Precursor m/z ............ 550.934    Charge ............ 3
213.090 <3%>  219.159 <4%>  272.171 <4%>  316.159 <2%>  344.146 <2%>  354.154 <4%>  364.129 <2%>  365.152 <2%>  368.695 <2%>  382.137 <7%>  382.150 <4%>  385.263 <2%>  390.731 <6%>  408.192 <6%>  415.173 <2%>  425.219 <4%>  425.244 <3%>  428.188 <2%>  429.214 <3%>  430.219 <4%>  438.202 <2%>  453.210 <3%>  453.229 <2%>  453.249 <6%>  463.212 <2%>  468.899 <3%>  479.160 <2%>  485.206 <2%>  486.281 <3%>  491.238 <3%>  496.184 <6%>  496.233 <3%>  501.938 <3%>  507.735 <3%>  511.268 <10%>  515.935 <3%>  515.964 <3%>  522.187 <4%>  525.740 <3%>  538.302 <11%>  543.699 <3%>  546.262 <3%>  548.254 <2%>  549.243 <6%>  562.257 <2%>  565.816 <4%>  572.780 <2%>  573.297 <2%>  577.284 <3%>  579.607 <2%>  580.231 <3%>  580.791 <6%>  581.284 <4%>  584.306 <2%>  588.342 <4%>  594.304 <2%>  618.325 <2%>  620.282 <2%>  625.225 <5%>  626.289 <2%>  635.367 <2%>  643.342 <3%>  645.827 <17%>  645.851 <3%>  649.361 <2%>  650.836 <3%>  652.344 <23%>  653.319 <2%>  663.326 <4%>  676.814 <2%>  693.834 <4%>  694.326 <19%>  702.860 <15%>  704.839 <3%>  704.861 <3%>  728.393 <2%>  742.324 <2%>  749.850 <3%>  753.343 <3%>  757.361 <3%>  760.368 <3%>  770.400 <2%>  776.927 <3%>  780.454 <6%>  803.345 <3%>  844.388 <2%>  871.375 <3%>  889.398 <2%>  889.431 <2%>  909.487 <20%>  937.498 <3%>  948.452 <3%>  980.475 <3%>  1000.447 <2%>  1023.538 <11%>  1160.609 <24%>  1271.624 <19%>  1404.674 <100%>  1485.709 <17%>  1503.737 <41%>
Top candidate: FVDEHNEKNLSYR - 99%
Mods: none | Matched intensity: 57% | Bond coverage: 9 of 12 | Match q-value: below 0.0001
Peaks accounted for: 364.129 int DEH-H2O; 382.137 int DEH; 390.731 y6^2+; 408.192 y3-NH3; 425.219 y3; 491.238 b8-H2O^2+; 496.184 int DEHN; 538.302 y4; 548.254 b9-H2O^2+; 580.791 y9^2+; 652.344 y5; 693.834 y11-H2O^2+; 694.326 y11-NH3^2+; 742.324 b6; 780.454 y6; 871.375 b7; 909.487 y7; 1023.538 y8; 1160.609 y9; 1271.624 y10-H2O; 1404.674 y11; 1485.709 y12-H2O; 1503.737 y12

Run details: Species: Arabidopsis thaliana. The sample: material: seedlings; time: 10 days; extract: anti-GFP immunoprecipitation. The protease used was trypsin. MS/MS on timsTOF Pro, fragmentation by CID.